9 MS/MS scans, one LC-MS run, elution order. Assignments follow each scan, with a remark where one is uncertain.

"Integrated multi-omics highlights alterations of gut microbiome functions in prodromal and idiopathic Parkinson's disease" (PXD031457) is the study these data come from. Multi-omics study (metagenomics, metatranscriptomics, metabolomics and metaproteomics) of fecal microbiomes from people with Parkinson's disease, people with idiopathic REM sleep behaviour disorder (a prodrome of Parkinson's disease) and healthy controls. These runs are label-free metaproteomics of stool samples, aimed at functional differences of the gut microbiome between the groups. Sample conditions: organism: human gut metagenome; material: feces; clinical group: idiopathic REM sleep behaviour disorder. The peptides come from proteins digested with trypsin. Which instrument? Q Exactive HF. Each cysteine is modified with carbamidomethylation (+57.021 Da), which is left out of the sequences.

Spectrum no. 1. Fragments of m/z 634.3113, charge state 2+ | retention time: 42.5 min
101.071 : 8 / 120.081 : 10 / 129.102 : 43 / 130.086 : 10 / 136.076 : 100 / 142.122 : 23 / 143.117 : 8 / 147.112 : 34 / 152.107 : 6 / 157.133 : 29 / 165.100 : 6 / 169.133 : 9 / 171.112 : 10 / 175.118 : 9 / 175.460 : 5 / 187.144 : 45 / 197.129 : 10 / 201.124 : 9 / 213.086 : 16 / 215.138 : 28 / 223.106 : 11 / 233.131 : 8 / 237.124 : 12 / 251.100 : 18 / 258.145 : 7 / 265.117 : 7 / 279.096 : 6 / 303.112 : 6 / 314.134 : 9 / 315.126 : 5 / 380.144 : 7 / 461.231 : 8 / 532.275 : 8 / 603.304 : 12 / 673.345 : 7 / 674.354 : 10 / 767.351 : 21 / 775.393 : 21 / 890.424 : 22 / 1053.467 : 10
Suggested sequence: LTYDTAAAN[Deamidated]AQK
Certainty: 0.60
Not ruled out: LTYDTAAANAQ[Deamidated]K (0.35)
The site of the modification is ambiguous.
Precursor neutral mass: 1266.608 Da
Peak assignments, taking the likeliest candidate:
101.071 Q immonium
129.102 y(1)-H2O
130.086 y(1)-NH3
136.076 Y immonium
147.112 y(1)
187.144 a(2)
197.129 b(2)-H2O
215.138 b(2)
237.124 internal TY-CO
251.100 internal YD-CO
258.145 y(2)-NH3
265.117 internal TY
279.096 internal YD
315.126 internal N[Deamidated]AQ
380.144 internal TYD
461.231 y(4)
532.275 y(5)
603.304 y(6)
674.354 y(7)
775.393 y(8)
890.424 y(9)
1053.467 y(10)

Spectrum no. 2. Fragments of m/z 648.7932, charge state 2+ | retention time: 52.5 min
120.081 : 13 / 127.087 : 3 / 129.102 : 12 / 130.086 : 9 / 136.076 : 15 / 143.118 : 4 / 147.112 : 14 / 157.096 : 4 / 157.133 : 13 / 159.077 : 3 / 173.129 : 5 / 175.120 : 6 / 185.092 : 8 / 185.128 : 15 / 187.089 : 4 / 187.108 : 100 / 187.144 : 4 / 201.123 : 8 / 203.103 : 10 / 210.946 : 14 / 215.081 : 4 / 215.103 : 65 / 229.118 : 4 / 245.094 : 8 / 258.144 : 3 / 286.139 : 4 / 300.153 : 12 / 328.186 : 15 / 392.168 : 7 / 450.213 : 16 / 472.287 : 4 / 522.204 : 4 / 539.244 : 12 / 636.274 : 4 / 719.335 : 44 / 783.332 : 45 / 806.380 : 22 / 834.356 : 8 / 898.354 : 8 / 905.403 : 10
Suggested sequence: DVLADPM[Oxidation]YNS[Formyl]K
Certainty: 0.70
Not ruled out: DVLADP[Oxidation]MYNS[Formyl]K (0.15)
The site of the modification is ambiguous.
Precursor neutral mass: 1295.572 Da
Peak assignments, taking the likeliest candidate:
129.102 y(1)-H2O
130.086 y(1)-NH3
136.076 Y immonium
147.112 y(1)
157.133 internal LA-CO
185.128 internal LA
187.108 a(2)
215.103 b(2)
245.094 internal PM[Oxidation]
300.153 internal LAD
328.186 b(3)
392.168 y(6) 2+
539.244 y(4)
719.335 y(6)-CH4SO
783.332 y(6)
834.356 y(7)-CH4SO
898.354 y(7)

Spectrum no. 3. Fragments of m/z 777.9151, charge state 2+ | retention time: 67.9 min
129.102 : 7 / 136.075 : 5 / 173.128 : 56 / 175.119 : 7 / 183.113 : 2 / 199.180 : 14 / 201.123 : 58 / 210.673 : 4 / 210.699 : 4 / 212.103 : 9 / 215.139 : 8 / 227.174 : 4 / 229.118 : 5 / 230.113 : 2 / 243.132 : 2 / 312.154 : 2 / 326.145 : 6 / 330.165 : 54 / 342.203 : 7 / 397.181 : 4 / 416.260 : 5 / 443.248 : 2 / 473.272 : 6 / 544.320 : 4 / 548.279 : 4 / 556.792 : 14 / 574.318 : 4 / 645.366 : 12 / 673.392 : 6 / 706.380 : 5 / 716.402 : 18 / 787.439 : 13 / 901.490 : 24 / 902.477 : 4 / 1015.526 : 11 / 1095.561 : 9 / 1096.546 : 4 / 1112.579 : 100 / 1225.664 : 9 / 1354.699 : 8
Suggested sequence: TVELPNNAATQGAVR[Methyl]
Certainty: 0.30
Precursor neutral mass: 1553.816 Da
Peak assignments:
173.128 a(2)
183.113 b(2)-H2O
201.123 b(2)
212.103 internal PN
215.139 internal EL-CO
229.118 internal VE
230.113 internal TQ
243.132 internal EL
312.154 b(3)-H2O
326.145 internal PNN
330.165 b(3)
342.203 internal VEL
397.181 internal PNNA
416.260 y(4)
443.248 b(4)
544.320 y(5)
548.279 y(11)-NH3 2+
556.792 y(11) 2+
645.366 y(6)
716.402 y(7)
787.439 y(8)
901.490 y(9)
1015.526 y(10)
1095.561 y(11)-NH3
1112.579 y(11)
1225.664 y(12)
1354.699 y(13)

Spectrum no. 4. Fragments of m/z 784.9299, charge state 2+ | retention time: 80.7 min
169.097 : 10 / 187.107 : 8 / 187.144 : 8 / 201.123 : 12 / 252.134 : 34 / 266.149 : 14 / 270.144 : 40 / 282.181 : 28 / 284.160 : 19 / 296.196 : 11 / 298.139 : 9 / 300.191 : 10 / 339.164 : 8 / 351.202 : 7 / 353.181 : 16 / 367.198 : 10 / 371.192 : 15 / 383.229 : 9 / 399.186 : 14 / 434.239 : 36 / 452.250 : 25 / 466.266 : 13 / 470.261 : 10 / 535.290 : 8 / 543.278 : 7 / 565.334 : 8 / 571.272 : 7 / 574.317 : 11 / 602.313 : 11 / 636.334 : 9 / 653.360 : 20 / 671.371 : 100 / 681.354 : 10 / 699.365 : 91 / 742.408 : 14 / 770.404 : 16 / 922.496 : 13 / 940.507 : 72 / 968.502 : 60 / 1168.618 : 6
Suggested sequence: VSTISLPTAPPAT[Formyl]GTK
Certainty: 0.10
Not ruled out: VSTISLPTAPPATGT[Formyl]K (0.10); VSTIS[Formyl]LPTAPPATGTK (0.05); VSTISLPT[Formyl]APPATGTK (0.05)
The site of the modification is ambiguous.
Precursor neutral mass: 1567.845 Da
Peak assignments, taking the likeliest candidate:
169.097 b(2)-H2O
187.107 b(2)
266.149 internal APP
270.144 b(3)-H2O
298.139 internal PAT[Formyl]
367.198 internal PTAP
383.229 b(4)-H2O
470.261 b(5)-H2O
535.290 internal PTAPPA
602.313 y(6)
681.354 y(7)-H2O
699.365 y(7)
770.404 y(8)
968.502 y(10)
1168.618 y(12)

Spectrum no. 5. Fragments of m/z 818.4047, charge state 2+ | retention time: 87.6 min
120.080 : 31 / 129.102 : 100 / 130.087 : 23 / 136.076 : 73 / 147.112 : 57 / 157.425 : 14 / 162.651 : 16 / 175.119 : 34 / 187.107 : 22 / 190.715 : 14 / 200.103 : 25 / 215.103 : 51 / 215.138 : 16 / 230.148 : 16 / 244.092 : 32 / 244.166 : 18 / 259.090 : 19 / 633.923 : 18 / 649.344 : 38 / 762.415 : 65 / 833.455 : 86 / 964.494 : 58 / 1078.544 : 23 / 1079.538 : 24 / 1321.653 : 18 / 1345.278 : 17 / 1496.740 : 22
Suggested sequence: VDVDQNMALAQQFR as its M+1 isotope
Certainty: 0.99
Modifications: none; Matched intensity: 55%; Precursor neutral mass: 1634.795 Da (M+1 peak)
Peak assignments:
120.080 F immonium
175.119 y(1)
187.107 a(2)
200.103 internal AQ
215.103 b(2)
244.092 internal DQ
649.344 y(5)
762.415 y(6)
833.455 y(7)
964.494 y(8)
1078.544 y(9)
1079.538 y(9) isotope
1321.653 y(11)

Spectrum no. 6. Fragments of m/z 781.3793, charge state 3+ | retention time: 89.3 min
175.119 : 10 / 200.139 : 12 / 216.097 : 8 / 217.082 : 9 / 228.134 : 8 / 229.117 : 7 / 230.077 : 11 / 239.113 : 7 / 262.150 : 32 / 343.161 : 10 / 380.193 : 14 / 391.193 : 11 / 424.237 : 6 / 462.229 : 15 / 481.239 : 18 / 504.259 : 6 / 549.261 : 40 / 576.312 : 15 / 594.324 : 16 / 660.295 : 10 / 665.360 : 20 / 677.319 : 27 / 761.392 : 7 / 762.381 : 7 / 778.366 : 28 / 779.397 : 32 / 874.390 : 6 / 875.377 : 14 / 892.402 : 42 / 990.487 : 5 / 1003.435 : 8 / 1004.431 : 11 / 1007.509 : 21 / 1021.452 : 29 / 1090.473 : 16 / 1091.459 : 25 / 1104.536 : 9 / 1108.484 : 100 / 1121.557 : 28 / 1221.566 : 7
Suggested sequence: SSSQRASSQ[Deamidated]TSLGGTICRVCAK
Certainty: 0.30
Not ruled out: SSSQ[Deamidated]RASSQTSLGGTICRVCAK (0.25)
The site of the modification is ambiguous.
Precursor neutral mass: 2341.116 Da
Peak assignments, taking the likeliest candidate:
200.139 y(2)-H2O
216.097 internal GGT
228.134 internal LGG
504.259 y(8) 2+
990.487 y(8)-NH3
1003.435 b(10)-H2O
1004.431 b(10)-NH3
1007.509 y(8)
1021.452 b(10)
1090.473 b(11)-H2O
1091.459 b(11)-NH3
1104.536 y(10)-NH3
1108.484 b(11)
1121.557 y(10)
1221.566 b(12)

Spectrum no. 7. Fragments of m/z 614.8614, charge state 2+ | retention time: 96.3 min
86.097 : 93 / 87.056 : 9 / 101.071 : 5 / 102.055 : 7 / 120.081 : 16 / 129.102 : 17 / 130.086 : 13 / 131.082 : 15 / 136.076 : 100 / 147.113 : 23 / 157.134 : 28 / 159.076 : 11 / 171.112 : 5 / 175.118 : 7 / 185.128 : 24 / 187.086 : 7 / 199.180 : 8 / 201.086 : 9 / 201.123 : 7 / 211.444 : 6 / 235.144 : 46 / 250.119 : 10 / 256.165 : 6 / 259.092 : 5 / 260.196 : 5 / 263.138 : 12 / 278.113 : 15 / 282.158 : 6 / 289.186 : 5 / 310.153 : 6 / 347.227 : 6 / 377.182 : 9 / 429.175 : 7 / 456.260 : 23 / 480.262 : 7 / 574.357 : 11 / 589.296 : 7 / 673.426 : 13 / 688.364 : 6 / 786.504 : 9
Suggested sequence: IAEELVNLTVK
Certainty: 0.99
Modifications: none; Matched intensity: 41%; Precursor neutral mass: 1227.708 Da
Peak assignments:
86.097 L/I immonium
87.056 N immonium
102.055 E immonium
129.102 y(1)-H2O
130.086 y(1)-NH3
147.113 y(1)
157.134 a(2)
185.128 b(2)
347.227 y(3)
574.357 y(5)
673.426 y(6)
786.504 y(7)

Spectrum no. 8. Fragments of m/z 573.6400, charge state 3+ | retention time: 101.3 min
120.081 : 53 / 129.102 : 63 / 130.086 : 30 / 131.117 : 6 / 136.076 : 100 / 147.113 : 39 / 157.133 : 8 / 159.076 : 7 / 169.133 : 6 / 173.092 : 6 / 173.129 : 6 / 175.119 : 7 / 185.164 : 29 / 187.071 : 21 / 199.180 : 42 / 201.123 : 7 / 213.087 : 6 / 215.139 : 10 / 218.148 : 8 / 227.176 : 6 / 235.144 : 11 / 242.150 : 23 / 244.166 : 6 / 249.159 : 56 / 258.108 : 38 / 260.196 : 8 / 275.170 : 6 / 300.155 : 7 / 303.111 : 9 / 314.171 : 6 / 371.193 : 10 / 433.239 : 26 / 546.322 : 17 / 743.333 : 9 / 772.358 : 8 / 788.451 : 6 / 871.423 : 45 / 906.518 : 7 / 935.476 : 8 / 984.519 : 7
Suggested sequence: LLDAAIADM[Oxidation]ELITGQK as its M+1 isotope
Certainty: 0.90
Modifications: oxidation on M9; Matched intensity: 39%; Precursor neutral mass: 1717.898 Da (M+1 peak)
Peak assignments:
129.102 y(1)-H2O
130.086 y(1)-NH3
147.113 y(1)
199.180 a(2)
227.176 b(2)
258.108 internal DAA
275.170 y(2)
300.155 internal LDA
371.193 internal LDAA
433.239 y(4)
546.322 y(5)
788.451 y(7)
935.476 y(8)

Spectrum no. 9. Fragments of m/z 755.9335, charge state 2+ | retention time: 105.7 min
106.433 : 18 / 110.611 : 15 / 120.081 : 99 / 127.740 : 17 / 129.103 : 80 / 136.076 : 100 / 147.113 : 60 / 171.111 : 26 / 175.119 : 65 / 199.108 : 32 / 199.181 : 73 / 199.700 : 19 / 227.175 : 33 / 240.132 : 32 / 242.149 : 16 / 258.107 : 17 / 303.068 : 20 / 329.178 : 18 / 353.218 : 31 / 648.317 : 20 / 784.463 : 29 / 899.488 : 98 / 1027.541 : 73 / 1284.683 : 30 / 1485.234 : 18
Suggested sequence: LLGSIQS[Formyl]PITNLAR
Certainty: 0.40
Precursor neutral mass: 1509.852 Da
Peak assignments:
171.111 internal LG
175.119 y(1)
199.181 a(2)
227.175 b(2)
242.149 internal IQ
329.178 internal SIQ
353.218 b(4)-H2O
784.463 y(7)
899.488 y(8)
1027.541 y(9)
1284.683 y(12)